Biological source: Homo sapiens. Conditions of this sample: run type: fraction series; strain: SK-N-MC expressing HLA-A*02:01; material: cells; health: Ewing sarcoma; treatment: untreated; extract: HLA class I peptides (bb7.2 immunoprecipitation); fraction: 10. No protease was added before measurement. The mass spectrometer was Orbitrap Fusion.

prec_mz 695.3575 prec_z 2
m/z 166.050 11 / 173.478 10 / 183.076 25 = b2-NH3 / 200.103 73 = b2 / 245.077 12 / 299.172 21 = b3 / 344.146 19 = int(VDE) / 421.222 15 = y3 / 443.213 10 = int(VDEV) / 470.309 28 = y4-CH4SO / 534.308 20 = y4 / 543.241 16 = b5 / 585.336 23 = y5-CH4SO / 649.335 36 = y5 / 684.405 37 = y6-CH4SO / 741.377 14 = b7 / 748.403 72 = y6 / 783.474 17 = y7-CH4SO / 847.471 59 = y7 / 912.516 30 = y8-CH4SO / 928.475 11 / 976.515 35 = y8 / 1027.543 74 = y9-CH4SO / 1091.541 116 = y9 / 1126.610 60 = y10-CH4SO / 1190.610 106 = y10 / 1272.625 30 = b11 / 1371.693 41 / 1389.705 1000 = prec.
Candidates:
  AQVDEVVDIM[Oxidation]RV (99%)
PTMs: oxidation on M10
Elemental formula: C58H100N16O21S
Mass error: +2.5 ppm
Share of listed intensity explained: 96%
Bond coverage: 9 of 11
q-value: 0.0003
Protein: Vesicle-associated membrane protein 2 (VAMP2, P63027)
Species: Homo sapiens
Observed mass: 1388.700 Da